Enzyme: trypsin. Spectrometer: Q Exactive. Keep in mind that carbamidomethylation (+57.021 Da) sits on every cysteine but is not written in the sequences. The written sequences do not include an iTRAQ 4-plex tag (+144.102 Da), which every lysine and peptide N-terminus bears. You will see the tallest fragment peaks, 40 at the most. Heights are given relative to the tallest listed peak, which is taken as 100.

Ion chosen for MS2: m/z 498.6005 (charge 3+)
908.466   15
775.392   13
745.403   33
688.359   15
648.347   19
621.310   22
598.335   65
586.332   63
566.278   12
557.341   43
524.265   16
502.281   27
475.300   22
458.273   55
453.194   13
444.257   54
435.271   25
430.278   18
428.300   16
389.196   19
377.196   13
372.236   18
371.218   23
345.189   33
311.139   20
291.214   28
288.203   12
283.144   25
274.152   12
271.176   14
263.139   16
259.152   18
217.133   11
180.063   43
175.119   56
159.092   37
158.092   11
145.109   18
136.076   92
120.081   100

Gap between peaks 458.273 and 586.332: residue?
The residue mass of glutamine (Q) is 128.059, which matches the gap of 128.059.

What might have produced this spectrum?
EALQYFYFLR, confident

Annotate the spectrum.
175.12  y1
288.20  y2
435.27  y3
598.34  y4
745.40  y5
908.47  y6
274.15  b1
345.19  b2
458.27  b3
586.33  b4
158.09  y1-NH3
271.18  y2-NH3
430.28  a3
283.14  internal YF-CO
311.14  internal YF
120.08  imm F
136.08  imm Y
145.11  whole tag

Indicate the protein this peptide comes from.
Nuclear pore complex protein Nup93 (Nup93, Q8BJ71), residues 546 to 555.

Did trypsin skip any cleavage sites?
It has none.

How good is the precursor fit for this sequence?
Error in ppm: -2.7 (calculated m/z 498.6018).